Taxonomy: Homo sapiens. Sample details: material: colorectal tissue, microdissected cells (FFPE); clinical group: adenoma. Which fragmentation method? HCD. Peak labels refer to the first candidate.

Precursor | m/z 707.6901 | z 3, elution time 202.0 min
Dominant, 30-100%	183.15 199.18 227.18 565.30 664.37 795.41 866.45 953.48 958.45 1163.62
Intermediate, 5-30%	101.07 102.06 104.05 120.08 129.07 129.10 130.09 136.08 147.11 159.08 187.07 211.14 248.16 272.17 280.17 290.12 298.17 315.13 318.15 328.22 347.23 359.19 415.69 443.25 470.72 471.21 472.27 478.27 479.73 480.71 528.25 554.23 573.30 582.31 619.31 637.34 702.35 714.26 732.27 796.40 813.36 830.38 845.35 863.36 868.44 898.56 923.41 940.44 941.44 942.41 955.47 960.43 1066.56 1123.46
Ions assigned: 101.07 -> immonium Q, 102.06 -> immonium E, 104.05 -> immonium M, 129.10 -> y1-H2O, 130.09 -> y1-NH3, 147.11 -> y1, 159.08 -> int(SA), 183.15 -> int(PL-CO), 187.07 -> int(GE), 199.18 -> a2, 211.14 -> int(PL), 227.18 -> b2, 248.16 -> y2, 280.17 -> int(PLS-H2O), 290.12 -> int(SAM), 298.17 -> int(PLS), 315.13 -> int(GEQ), 318.15 -> int(MVS), 328.22 -> b3, 347.23 -> y3, 443.25 -> b4, 478.27 -> y4, 565.30 -> y5, 573.30 -> y11-H2O++, 582.31 -> y11++, 664.37 -> y6, 702.35 -> y13-NH3++, 795.41 -> y7, 796.40 -> y15++, 813.36 -> b8-NH3, 830.38 -> b8, 866.45 -> y8, 940.44 -> b9-H2O, 941.44 -> b9-H2O isotope, 953.48 -> y9, 958.45 -> b9, 1066.56 -> y10, 1163.62 -> y11
Call: ILTDSNGEQPLSAMVSMVTK, 0.99
Formula: C89H153N23O32S2
Protein match: Ubiquitin-like modifier-activating enzyme 1 (UBA1, P22314)
Position in protein: 207-226
Order taken from the database: N6-E8